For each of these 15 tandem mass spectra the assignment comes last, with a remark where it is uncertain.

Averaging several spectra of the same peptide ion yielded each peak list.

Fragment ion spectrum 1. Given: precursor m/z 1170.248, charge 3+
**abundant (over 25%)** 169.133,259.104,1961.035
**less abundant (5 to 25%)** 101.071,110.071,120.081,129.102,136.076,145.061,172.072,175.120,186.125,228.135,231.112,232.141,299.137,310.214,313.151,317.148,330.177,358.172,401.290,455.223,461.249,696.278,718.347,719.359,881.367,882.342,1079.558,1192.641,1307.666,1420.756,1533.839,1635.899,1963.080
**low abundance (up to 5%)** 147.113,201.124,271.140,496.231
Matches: {"SGNVPVLN(deam)AGDGSNQHPTQTLLDLFTIQETQGR": "50%", "SGNVPVLNAGDGSN(deam)QHPTQTLLDLFTIQETQGR": "40%"}
Taxon: Escherichia coli
Annotated peaks (top candidate): 259.104 -> b3, 1961.035 -> y17, 1192.641 -> y10, 330.177 -> a4, 120.081 -> Imm-F, 175.120 -> y1, 145.061 -> b2, 1307.666 -> y11, 358.172 -> b4, 718.347 -> y6, 1079.558 -> y9, 110.071 -> Imm-H, 310.214 -> int PVL, 1420.756 -> y12, 461.249 -> y4, 101.071 -> Imm-Q, 1533.839 -> y13, 455.223 -> b5, 231.112 -> a3, 232.141 -> y2, 719.359 -> y6+i, 172.072 -> int GN, 271.140 -> int GNV

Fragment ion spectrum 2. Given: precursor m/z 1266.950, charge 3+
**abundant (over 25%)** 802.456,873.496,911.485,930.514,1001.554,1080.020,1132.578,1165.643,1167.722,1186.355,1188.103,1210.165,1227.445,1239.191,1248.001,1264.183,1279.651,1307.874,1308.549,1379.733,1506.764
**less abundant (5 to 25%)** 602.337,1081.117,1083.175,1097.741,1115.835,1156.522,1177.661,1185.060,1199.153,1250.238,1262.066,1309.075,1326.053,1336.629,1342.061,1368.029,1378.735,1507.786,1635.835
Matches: {"SEN(deam)GLLTTIAC(cam)GPTGEVN(deam)YALEGAVFMAGASIQWLR": "90%"}
Bond coverage: 10 of 35; Taxon: Escherichia coli; Order not fixed by the main ion series: S1-I9, C11-L21, G23-A24, M27-G29, S31-I32, Q33-R36
Annotated peaks: 1279.651 -> y11, 930.514 -> b9, 1001.554 -> b10, 1132.578 -> y10, 802.456 -> y6, 873.496 -> y7, 1506.764 -> y14, 1378.735 -> y12, 1507.786 -> y14+i, 602.337 -> y4, 1635.835 -> y15

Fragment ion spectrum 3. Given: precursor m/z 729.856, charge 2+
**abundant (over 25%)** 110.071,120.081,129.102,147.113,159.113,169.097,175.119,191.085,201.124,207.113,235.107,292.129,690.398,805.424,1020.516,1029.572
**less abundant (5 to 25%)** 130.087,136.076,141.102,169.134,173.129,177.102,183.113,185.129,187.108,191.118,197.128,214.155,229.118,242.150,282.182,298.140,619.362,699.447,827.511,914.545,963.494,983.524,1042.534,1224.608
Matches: {"SFGFGGTN(deam)ATLVMR": "99%"}
Bond coverage: 8 of 13; Taxon: Escherichia coli; Order not fixed by the main ion series: S1-F2, G6-T7, T10-M13
Annotated peaks: 120.081 -> Imm-F, 207.113 -> a2, 175.119 -> y1, 690.398 -> y6, 1020.516 -> y10, 235.107 -> b2, 292.129 -> b3, 805.424 -> y7, 1224.608 -> y12, 963.494 -> y9, 619.362 -> y5

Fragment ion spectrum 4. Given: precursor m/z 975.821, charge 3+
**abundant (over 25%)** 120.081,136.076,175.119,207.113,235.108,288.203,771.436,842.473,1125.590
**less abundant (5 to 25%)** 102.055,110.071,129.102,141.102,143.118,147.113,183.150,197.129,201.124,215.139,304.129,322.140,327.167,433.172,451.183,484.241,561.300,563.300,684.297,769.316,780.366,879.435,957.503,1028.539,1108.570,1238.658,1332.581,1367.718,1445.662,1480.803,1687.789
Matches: {"SFSELGISDDHSGIIELPADAPIGTDIR": "99%"}
Bond coverage: 15 of 27; Taxon: Escherichia coli; Order not fixed by the main ion series: S1-F2, L5-G13, P22-I23, G24-D26
Annotated peaks: 1125.590 -> y11, 288.203 -> y2, 842.473 -> y8, 207.113 -> a2, 771.436 -> y7, 175.119 -> y1, 120.081 -> Imm-F, 235.108 -> b2, 110.071 -> Imm-H, 957.503 -> y9, 1028.539 -> y10, 433.172 -> b4-H2O, 304.129 -> b3-H2O, 561.300 -> y5, 322.140 -> b3, 1445.662 -> b14, 1687.789 -> b16, 451.183 -> b4, 1367.718 -> y13, 102.055 -> Imm-E, 201.124 -> int IS, 1332.581 -> b13, 563.300 -> y11²⁺, 484.241 -> int PIGTD, 1480.803 -> y14, 1108.570 -> y11-NH3

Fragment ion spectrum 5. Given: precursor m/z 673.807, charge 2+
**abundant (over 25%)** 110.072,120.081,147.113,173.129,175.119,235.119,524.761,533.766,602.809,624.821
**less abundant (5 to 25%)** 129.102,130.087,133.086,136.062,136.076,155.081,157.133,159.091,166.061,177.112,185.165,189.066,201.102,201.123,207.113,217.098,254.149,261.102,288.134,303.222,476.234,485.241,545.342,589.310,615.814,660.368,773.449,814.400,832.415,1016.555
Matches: {"S(ph)IPHMLEHFR": "90%"}
Bond coverage: 4 of 9; Taxon: Escherichia coli; Order not fixed by the main ion series: S1-I2, M5-F9
Annotated peaks: 624.821 -> p-H3PO4²⁺, 175.119 -> y1, 120.081 -> Imm-F, 110.072 -> Imm-H, 235.119 -> int PH, 533.766 -> y8²⁺, 524.761 -> y8-H2O²⁺, 832.415 -> y6, 814.400 -> y6-H2O, 476.234 -> y7-H2O²⁺, 485.241 -> y7²⁺

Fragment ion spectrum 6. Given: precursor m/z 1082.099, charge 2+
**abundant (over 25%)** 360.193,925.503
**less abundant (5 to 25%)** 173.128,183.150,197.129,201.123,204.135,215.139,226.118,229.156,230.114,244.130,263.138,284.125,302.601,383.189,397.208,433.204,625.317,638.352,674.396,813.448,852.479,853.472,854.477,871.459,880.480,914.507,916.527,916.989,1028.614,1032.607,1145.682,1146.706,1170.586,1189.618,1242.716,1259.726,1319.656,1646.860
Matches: {"SIIPPGTTLLAEVPLLDNN(deam)GK": "85%"}
Bond coverage: 6 of 20; Taxon: Escherichia coli; Order not fixed by the main ion series: S1-I2, P4-L10, A11-V13, P14-D17, N18-N19, G20-K21
Annotated peaks: 925.503 -> y18²⁺, 871.459 -> y8, 201.123 -> b2, 204.135 -> y2, 397.208 -> int AEVP, 1170.586 -> y11, 433.204 -> y4, 916.989 -> y18-NH3²⁺, 173.128 -> a2

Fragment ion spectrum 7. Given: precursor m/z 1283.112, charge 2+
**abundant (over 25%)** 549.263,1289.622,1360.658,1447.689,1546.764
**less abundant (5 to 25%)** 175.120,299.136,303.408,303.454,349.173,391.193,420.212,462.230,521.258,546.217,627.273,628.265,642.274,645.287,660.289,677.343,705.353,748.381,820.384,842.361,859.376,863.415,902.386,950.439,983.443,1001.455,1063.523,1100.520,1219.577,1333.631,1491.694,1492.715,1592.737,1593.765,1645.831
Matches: {"SASAN(deam)NVSSTVVSAPELSDAGVTASDK": "60%", "SASANN(deam)VSSTVVSAPELSDAGVTASDK": "40%"}
Annotated peaks (top candidate): 1289.622 -> y13, 1447.689 -> y15, 1546.764 -> y16, 1360.658 -> y14, 521.258 -> y5, 748.381 -> y8, 950.439 -> y10, 677.343 -> y7, 645.287 -> b7, 627.273 -> b7-H2O, 420.212 -> y4, 1001.455 -> b11-H2O, 1645.831 -> y17, 349.173 -> y3, 628.265 -> b7-NH3, 1100.520 -> b12-H2O, 546.217 -> b6, 863.415 -> y9, 1063.523 -> y11, 902.386 -> b10-H2O, 299.136 -> b4-H2O

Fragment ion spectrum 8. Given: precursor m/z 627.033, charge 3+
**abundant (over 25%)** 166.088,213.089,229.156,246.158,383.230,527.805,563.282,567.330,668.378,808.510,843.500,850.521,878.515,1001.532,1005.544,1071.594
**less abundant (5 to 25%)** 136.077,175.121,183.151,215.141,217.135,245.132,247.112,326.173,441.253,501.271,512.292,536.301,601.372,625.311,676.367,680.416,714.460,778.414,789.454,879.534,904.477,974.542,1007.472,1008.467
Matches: {"RPIAEIKPMELLEALR": "99%"}
Bond coverage: 8 of 15; Order not fixed by the main ion series: R1-E5, L12-L15
Annotated peaks: 1071.594 -> y9, 808.510 -> b7, 567.330 -> b5, 843.500 -> y7, 680.416 -> b6, 536.301 -> y9²⁺, 175.121 -> y1, 601.372 -> y5, 974.542 -> y8, 714.460 -> y6

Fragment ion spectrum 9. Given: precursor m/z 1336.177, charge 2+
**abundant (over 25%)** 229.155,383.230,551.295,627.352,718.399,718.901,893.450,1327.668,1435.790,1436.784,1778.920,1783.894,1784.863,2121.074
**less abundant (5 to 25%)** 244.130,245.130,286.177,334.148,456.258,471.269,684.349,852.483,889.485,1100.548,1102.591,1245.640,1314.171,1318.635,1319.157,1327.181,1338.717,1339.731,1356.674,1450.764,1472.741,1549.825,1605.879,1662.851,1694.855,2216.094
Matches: {"RIGEYYNLNLTIVNDQVDQTFR": "90%"}
Bond coverage: 6 of 21; Taxon: Escherichia coli; Order not fixed by the main ion series: R1-E4, Y5-L8, N9-I12, N14-D15, Q16-D18, Q19-R22
Annotated peaks: 1327.668 -> p-NH3²⁺, 551.295 -> y4, 893.450 -> y7, 1778.920 -> b15, 2121.074 -> b18, 1327.181 -> p-H2O²⁺, 456.258 -> b4, 1549.825 -> b13, 1450.764 -> b12, 2216.094 -> y18, 1662.851 -> y14

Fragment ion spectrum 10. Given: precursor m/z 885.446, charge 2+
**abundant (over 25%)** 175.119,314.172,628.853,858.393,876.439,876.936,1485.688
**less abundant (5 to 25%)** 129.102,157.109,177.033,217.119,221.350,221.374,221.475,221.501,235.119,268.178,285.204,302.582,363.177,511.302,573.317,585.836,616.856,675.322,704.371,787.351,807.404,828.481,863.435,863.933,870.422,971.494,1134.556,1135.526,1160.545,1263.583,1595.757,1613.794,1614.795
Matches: {"RKPEVTSSMYTSVER": "90%"}
Bond coverage: 5 of 14; Order not fixed by the main ion series: P3-E4, T6-E14
Annotated peaks: 876.936 -> p-NH3²⁺, 175.119 -> y1, 876.439 -> p-H2O²⁺, 1485.688 -> y13, 157.109 -> y1-H2O, 285.204 -> b2, 268.178 -> b2-NH3, 1595.757 -> b14, 1614.795 -> y14+i, 807.404 -> y14²⁺, 573.317 -> y5-H2O, 511.302 -> b4, 1613.794 -> y14, 675.322 -> b12-H2O²⁺, 1263.583 -> b11-NH3, 1160.545 -> y10

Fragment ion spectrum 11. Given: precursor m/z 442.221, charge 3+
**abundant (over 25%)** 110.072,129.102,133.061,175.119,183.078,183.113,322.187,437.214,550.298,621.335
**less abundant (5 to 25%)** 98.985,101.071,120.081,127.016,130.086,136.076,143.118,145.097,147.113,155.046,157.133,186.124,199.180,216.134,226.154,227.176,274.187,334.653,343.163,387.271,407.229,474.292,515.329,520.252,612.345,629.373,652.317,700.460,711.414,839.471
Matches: {"SKN(deam)GNTTAIDFR": "80%", "SKNGN(deam)TTAIDFR": "20%"}
Taxon: Escherichia coli
Annotated peaks (top candidate): 322.187 -> y2, 621.335 -> y5, 437.214 -> y3, 175.119 -> y1, 550.298 -> y4, 120.081 -> Imm-F, 216.134 -> b2

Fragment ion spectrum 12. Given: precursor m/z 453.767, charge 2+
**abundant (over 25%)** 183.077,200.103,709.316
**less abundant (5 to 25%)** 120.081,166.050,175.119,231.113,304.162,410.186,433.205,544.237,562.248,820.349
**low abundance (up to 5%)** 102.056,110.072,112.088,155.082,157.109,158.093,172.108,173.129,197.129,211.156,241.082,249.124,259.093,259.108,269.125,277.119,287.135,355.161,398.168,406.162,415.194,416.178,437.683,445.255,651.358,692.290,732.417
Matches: {"RVPELHR": "90%"}
Bond coverage: 2 of 6; Taxon: Escherichia coli; Order not fixed by the main ion series: R1-V2, P3-H6
Annotated peaks: 175.119 -> y1, 158.093 -> y1-NH3, 445.255 -> p-NH3²⁺, 102.056 -> Imm-E, 651.358 -> y5, 110.072 -> Imm-H, 112.088 -> Imm-R-NH3, 732.417 -> b6, 157.109 -> y1-H2O

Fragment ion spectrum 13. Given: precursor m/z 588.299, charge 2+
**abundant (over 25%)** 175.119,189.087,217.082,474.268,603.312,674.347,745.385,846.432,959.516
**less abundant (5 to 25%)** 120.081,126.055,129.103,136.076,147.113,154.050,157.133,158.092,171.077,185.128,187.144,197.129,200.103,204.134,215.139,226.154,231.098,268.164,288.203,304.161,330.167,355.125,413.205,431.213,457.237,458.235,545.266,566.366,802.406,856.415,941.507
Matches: {"SELTAAEGLER": "99%"}
Bond coverage: 8 of 10; Taxon: Escherichia coli; Order not fixed by the main ion series: S1-E2, G8-L9
Annotated peaks: 217.082 -> b2, 846.432 -> y8, 745.385 -> y7, 674.347 -> y6, 189.087 -> a2, 474.268 -> y4, 175.119 -> y1, 959.516 -> y9, 603.312 -> y5, 215.139 -> int LT, 187.144 -> int LT-CO, 330.167 -> b3, 197.129 -> int LT-H2O, 413.205 -> b4-H2O, 941.507 -> y9-H2O, 304.161 -> y2, 158.092 -> y1-NH3, 457.237 -> y4-NH3, 431.213 -> b4

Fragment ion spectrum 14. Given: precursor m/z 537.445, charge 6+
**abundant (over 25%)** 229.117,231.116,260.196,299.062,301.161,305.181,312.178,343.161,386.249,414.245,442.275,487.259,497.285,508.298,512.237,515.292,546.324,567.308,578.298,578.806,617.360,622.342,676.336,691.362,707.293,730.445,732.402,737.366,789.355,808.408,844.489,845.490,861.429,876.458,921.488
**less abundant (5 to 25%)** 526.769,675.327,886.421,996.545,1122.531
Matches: {"RGSLTC(cam)NLTIHGVQGHVAYPHLADNPVHR": "90%"}
Bond coverage: 11 of 28; Taxon: Escherichia coli; Order not fixed by the main ion series: R1-S3, N7-Y19, P20-H21, P26-V27, H28-R29
Annotated peaks: 312.178 -> y2, 414.245 -> b4, 808.408 -> y7, 508.298 -> y4, 301.161 -> b3, 622.342 -> y5, 386.249 -> a4, 515.292 -> b5, 921.488 -> y8, 578.806 -> y10²⁺+i, 497.285 -> b5-H2O, 578.298 -> y10²⁺, 737.366 -> y6, 675.327 -> b6

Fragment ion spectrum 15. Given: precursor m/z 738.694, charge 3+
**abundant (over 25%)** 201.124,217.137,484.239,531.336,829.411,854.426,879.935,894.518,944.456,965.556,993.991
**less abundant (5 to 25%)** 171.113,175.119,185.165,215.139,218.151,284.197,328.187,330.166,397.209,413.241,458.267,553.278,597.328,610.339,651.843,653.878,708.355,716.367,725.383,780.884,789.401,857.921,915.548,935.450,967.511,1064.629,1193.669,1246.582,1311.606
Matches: {"SKELTTEIDN(deam)N(deam)IEQISSYK": "99%"}
Bond coverage: 9 of 18; Order not fixed by the main ion series: S1-E3, T5-E7, I8-N11, S17-K19
Annotated peaks: 854.426 -> y7, 484.239 -> y4, 725.383 -> y6, 597.328 -> y5, 967.511 -> y8, 789.401 -> b7, 935.450 -> y16²⁺, 397.209 -> y3, 458.267 -> b4, 708.355 -> y6-NH3

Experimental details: Sample from Escherichia coli. Fragmentation | HCD.